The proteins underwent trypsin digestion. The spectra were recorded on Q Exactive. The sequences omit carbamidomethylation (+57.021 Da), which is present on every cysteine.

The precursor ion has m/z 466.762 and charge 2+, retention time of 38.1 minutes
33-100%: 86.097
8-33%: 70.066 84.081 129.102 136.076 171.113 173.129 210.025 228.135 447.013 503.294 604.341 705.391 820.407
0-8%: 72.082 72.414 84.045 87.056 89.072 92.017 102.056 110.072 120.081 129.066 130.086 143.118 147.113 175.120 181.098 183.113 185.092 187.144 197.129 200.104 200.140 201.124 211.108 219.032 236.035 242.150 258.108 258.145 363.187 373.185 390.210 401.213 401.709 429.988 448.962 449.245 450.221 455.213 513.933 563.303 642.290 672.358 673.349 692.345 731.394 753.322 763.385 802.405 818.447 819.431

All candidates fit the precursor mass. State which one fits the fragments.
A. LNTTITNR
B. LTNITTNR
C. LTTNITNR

Candidate A: LNTTITNR. Matched b and y fragment ions: 7 for A, 4 for B and 4 for C.

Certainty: 99%
Fragment assignments: 175.120 y1, 390.210 y3, 503.294 y4, 604.341 y5, 705.391 y6, 819.431 y7, 228.135 b2, 373.185 y3-NH3, 802.405 y7-NH3, 401.213 y7-H2O++, 401.709 y7-NH3++, 211.108 b2-NH3, 200.140 a2, 86.097 imm L/I, 87.056 imm N